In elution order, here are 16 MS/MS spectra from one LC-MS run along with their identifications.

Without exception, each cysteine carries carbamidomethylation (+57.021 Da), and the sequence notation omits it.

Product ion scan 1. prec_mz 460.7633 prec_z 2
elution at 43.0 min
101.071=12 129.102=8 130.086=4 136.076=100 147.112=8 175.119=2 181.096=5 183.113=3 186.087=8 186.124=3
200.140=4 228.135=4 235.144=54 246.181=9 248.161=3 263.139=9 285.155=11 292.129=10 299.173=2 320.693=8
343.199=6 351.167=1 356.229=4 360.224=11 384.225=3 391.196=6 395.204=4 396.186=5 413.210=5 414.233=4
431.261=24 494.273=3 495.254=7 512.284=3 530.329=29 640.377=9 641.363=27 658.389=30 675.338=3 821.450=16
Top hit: VYQVANVK
Probability: 0.99
Next best: none found
Peak identities: Imm-Y 136.076, a2+ 235.144, y6+ 658.389, y5+ 530.329, y6-NH3+ 641.363, y4+ 431.261, y7+ 821.450, Imm-Q 101.071, int(VAN) 285.155, y3+ 360.224, int(YQ) 292.129, b2+ 263.139, y2+ 246.181, y1-H2O+ 129.102, y1+ 147.112, int(AN) 186.087, b3+ 391.196, y3-NH3+ 343.199, int(QVAN) 413.210, int(QV-CO) 200.140, y4-NH3+ 414.233, y1-NH3+ 130.086, int(QV) 228.135, int(VANV) 384.225, b6+ 675.338, int(QVA) 299.173

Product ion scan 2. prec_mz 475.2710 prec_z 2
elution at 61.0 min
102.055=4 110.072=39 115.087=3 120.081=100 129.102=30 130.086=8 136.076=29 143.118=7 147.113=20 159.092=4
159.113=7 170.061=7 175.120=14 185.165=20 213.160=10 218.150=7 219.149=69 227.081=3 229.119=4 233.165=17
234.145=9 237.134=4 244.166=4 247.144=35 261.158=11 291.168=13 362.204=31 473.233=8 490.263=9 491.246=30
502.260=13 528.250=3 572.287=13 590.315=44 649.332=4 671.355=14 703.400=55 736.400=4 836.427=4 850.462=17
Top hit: VFIVEAGSK
Probability: 0.99
Next best: none found
Peak identities: Imm-F 120.081, a2+ 219.149, y7+ 703.400, y6+ 590.315, b2+ 247.144, y4+ 362.204, y5+ 491.246, y1-H2O+ 129.102, y1+ 147.113, int(IV-CO) 185.165, y8+ 850.462, int(FI-CO) 233.165, y3+ 291.168, int(FI) 261.158, int(IV) 213.160, y2+ 234.145, y5-H2O+ 473.233, y1-NH3+ 130.086, Imm-E 102.055, int(VE) 229.119

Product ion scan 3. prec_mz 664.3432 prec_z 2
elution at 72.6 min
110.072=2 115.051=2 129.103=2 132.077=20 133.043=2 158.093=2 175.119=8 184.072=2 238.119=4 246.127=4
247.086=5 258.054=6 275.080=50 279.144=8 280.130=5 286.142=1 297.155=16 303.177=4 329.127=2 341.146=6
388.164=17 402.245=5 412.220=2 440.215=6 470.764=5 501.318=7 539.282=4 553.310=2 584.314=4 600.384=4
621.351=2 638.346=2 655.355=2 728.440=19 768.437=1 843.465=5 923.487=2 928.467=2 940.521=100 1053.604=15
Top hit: NCLPDQVVVQR
Probability: 0.99
Next best: none found
Peak identities: y8+ 940.521, b2+ 275.080, y6+ 728.440, b3+ 388.164, y9+ 1053.604, y1+ 175.119, y4+ 501.318, int(PDQV) 440.215, b2-NH3+ 258.054, int(PDQ) 341.146, y3+ 402.245, y7+ 843.465, a2+ 247.086, y8++ 470.764, y2+ 303.177, y5+ 600.384, int(PDQVV) 539.282, y8-NH3+ 923.487, int(PDQVVV) 638.346, Imm-C(cam) 133.043, y1-NH3+ 158.093

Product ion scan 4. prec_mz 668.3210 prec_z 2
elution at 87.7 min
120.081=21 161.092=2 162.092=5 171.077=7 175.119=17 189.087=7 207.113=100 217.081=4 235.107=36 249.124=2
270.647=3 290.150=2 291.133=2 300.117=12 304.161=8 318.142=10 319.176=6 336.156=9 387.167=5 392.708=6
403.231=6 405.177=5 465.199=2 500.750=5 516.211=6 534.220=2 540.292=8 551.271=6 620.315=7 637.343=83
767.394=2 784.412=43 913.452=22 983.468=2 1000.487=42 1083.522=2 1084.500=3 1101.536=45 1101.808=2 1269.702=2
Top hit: SFTSEFPHVER
Probability: 0.99
Next best: none found
Peak identities: a2+ 207.113, y5+ 637.343, y9+ 1101.536, y6+ 784.412, y8+ 1000.487, b2+ 235.107, y7+ 913.452, Imm-F 120.081, y1+ 175.119, b3-H2O+ 318.142, b3+ 336.156, y4+ 540.292, y2+ 304.161, int(TS) 189.087, int(TS-H2O) 171.077, y5-NH3+ 620.315, y9++ 551.271, y6++ 392.708, y5++ 319.176, y3+ 403.231, b4-H2O+ 405.177, y8++ 500.750, int(SE) 217.081, y9-NH3+ 1084.500, y9-H2O+ 1083.522, int(TS-CO) 161.092, b5-H2O+ 534.220, int(FT) 249.124, y8-NH3+ 983.468, int(FTSE) 465.199

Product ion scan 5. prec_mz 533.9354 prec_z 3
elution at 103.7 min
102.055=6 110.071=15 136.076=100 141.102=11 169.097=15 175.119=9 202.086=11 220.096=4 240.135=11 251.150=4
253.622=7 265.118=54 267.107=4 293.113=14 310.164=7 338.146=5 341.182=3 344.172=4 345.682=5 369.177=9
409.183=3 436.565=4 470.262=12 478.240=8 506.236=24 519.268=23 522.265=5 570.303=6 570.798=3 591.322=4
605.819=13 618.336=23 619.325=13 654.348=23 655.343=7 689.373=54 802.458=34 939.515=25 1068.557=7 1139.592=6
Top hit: YEPAAEHLAVSAWR
Probability: 0.99
Next best: none found
Peak identities: Imm-Y 136.076, y6+ 689.373, a2+ 265.118, y7+ 802.458, y8+ 939.515, int(PAAEH) 506.236, y12++ 654.348, y4+ 519.268, y5+ 618.336, int(PA) 169.097, Imm-H 110.071, b2+ 293.113, y11++ 605.819, y8++ 470.262, int(PAA) 240.135, int(PA-CO) 141.102, y1+ 175.119, int(EPAA) 369.177, y9+ 1068.557, y10++ 570.303, y10+ 1139.592, Imm-E 102.055, int(AEH) 338.146, y2-NH3+ 344.172, y12+++ 436.565, int(HL) 251.150, int(EH) 267.107, int(AAEH) 409.183

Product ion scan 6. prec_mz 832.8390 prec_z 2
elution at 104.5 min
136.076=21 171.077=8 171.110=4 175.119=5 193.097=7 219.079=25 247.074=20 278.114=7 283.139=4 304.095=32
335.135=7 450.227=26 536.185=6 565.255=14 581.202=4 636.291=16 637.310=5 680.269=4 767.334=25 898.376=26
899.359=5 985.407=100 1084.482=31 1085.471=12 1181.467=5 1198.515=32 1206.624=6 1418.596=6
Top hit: DMGYNVSMMADSTSR
Probability: 0.99
Next best: none found
Peak identities: y9+ 985.407, y11+ 1198.515, b3+ 304.095, y10+ 1084.482, y8+ 898.376, y4+ 450.227, y7+ 767.334, a2+ 219.079, Imm-Y 136.076, b2+ 247.074, y6+ 636.291, y5+ 565.255, int(GYN) 335.135, int(YN) 278.114, y13+ 1418.596, y1+ 175.119, b5+ 581.202, b6+ 680.269

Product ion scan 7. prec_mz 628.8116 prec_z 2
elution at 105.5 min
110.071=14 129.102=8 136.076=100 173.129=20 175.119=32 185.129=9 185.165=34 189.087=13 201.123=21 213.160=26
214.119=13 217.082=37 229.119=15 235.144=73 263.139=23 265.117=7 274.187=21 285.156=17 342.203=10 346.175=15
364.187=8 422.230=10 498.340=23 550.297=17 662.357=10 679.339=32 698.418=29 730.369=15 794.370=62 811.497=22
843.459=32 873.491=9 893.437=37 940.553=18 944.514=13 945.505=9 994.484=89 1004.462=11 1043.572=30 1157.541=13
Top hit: VYTVDEFEVR
Probability: 0.99
Next best: none found
Peak identities: Imm-Y 136.076, y8+ 994.484, a2+ 235.144, y6+ 794.370, y7+ 893.437, y1+ 175.119, y5+ 679.339, b2+ 263.139, y2+ 274.187, int(TV) 201.123, int(TV-CO) 173.129, y4+ 550.297, b3-H2O+ 346.175, int(EV) 229.119, y9+ 1157.541, b3+ 364.187, int(YT) 265.117

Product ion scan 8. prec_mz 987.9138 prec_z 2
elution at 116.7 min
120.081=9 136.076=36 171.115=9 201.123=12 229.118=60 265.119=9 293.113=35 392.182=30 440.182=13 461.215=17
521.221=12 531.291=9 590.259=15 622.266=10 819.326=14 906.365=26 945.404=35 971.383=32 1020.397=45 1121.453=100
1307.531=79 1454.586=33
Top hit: VEYEFWTNSNDECGPK
Probability: 0.99
Next best: none found
Peak identities: y10+ 1121.453, y11+ 1307.531, b2+ 229.118, y9+ 1020.397, Imm-Y 136.076, int(EY) 293.113, y12+ 1454.586, b3+ 392.182, y8+ 906.365, y4+ 461.215, y5+ 590.259, y7+ 819.326, int(YEF) 440.182, b4+ 521.221, a2+ 201.123, int(EY-CO) 265.119, Imm-F 120.081

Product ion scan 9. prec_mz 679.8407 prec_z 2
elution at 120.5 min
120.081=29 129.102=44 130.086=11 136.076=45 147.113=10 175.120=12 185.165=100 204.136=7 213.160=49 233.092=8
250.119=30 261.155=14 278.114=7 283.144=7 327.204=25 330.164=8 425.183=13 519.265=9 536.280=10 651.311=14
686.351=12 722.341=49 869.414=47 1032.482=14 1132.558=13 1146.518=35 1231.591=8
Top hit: LVNYFADQFNK
Probability: 0.99
Next best: none found
Peak identities: a2+ 185.165, b2+ 213.160, y6+ 722.341, y7+ 869.414, Imm-Y 136.076, y1-H2O+ 129.102, y9+ 1146.518, int(NY-CO) 250.119, Imm-F 120.081, b3+ 327.204, y8+ 1032.482, y5+ 651.311, y2+ 261.155, int(NYF) 425.183, y1-NH3+ 130.086, y4+ 536.280, y1+ 147.113, y4-NH3+ 519.265, int(NY) 278.114

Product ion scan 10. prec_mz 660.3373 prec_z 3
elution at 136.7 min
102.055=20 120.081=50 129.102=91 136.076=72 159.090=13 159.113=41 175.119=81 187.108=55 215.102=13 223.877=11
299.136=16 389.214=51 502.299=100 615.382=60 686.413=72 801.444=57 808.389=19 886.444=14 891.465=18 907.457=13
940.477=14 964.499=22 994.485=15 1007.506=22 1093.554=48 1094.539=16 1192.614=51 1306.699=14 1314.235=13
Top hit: VSEDDKLVEYDALLVDR
Probability: 0.99
Next best: none found
Peak identities: y4+ 502.299, y1+ 175.119, Imm-Y 136.076, y6+ 686.413, y5+ 615.382, y7+ 801.444, b2+ 187.108, y10+ 1192.614, y3+ 389.214, y9+ 1093.554, a2+ 159.113, y8+ 964.499, Imm-E 102.055, b8+ 886.444, y16++ 940.477, int(VD) 215.102

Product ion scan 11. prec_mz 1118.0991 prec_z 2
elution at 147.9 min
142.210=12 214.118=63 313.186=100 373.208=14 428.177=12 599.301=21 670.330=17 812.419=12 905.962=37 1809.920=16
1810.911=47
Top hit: NVVLPTGGDVSIASIAAAPEPEK
Probability: 0.90
Next best: none found
Peak identities: b3+ 313.186, b2+ 214.118, y5+ 599.301, y6+ 670.330, y19+ 1809.920, y3+ 373.208, y8+ 812.419, int(PTGGD) 428.177

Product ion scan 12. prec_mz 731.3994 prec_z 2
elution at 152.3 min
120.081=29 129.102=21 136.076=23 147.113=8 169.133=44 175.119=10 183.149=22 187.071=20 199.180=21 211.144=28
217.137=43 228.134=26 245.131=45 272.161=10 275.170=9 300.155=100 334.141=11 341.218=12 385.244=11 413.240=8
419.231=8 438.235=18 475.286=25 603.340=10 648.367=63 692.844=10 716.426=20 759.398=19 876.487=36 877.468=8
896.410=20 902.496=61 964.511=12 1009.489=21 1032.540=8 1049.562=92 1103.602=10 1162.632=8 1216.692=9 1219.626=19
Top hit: ADLIFGEIQSQIK
Probability: 0.99
Next best: none found
Peak identities: b3+ 300.155, y9+ 1049.562, y8+ 902.496, Imm-F 120.081, y4+ 475.286, y1-H2O+ 129.102, y6+ 716.426, b2+ 187.071, a4+ 385.244, int(FGE) 334.141, a3+ 272.161, y5+ 603.340, b4+ 413.240, y9-NH3+ 1032.540, y1+ 147.113, y10+ 1162.632

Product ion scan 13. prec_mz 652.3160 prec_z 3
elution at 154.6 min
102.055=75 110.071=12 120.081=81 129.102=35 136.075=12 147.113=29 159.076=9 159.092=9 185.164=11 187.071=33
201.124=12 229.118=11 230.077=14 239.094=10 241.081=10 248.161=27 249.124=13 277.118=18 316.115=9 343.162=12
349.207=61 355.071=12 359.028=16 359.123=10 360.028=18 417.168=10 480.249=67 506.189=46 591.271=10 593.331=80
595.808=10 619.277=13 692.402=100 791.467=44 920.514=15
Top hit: FENDIETGEEVVLMTTK
Probability: 0.99
Next best: none found
Peak identities: y6+ 692.402, Imm-F 120.081, y5+ 593.331, Imm-E 102.055, y4+ 480.249, y3+ 349.207, b4+ 506.189, y7+ 791.467, y1-H2O+ 129.102, int(GE) 187.071, y1+ 147.113, y2+ 248.161, b2+ 277.118, y8+ 920.514, int(ND) 230.077, a2+ 249.124, b5+ 619.277, int(NDI) 343.162, int(DI-CO) 201.124, int(DI) 229.118, int(END) 359.123, y11-NH3++ 595.808, int(TG) 159.076, int(GEE) 316.115

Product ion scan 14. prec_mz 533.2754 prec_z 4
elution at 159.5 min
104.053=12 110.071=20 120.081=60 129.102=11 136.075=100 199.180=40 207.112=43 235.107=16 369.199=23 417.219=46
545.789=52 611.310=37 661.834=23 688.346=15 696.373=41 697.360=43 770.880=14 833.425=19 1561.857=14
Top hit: ILAYEFATMGSLHDVLHGR
Probability: 0.90
Next best: none found
Peak identities: Imm-Y 136.075, Imm-F 120.081, y10++ 545.789, y7++ 417.219, y13++ 697.360, int(AY-CO) 207.112, y6+ 696.373, a2+ 199.180, y11++ 611.310, y12++ 661.834, y3+ 369.199, Imm-H 110.071, y7+ 833.425, int(AY) 235.107, y13-H2O++ 688.346, y14++ 770.880, Imm-M 104.053

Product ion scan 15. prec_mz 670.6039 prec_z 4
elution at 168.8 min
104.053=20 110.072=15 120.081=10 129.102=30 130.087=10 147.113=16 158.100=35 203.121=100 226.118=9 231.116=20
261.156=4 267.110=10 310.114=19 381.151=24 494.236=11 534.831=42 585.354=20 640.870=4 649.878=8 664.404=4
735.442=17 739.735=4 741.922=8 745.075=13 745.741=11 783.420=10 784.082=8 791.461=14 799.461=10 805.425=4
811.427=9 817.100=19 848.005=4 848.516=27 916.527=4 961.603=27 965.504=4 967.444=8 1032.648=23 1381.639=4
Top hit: MVTDGTENHLVLWDLRPLGLTGNK
Probability: 0.90
Next best: none found
Peak identities: a2+ 203.121, y10++ 534.831, y1-H2O+ 129.102, int(ENH) 381.151, b2+ 231.116, Imm-M 104.053, y22+++ 817.100, y1+ 147.113, Imm-H 110.072, y14++ 791.461, y20+++ 745.075, int(ENHL) 494.236, y21+++ 783.420, y8+ 799.461, y1-NH3+ 130.087, y13++ 741.922, y15++ 848.005, y2+ 261.156, y16++ 916.527

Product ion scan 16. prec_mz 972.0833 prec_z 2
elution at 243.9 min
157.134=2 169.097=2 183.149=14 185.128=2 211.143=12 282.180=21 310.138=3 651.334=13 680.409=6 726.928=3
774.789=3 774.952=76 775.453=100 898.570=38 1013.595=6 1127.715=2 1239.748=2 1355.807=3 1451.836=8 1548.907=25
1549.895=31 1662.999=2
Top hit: ALPLPPDLLDPLLLSSLR
Probability: 0.90
Next best: none found
Peak identities: y14++ isotope 775.453, y14++ 774.952, y8+ 898.570, y14+ 1548.907, b3+ 282.180, int(LP-CO) 183.149, int(PPDLLD) 651.334, int(LP) 211.143, y13+ 1451.836, y9+ 1013.595, int(PPD) 310.138, b2+ 185.128, a2+ 157.134

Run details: Proteolysis: trypsin. Which instrument? Q Exactive.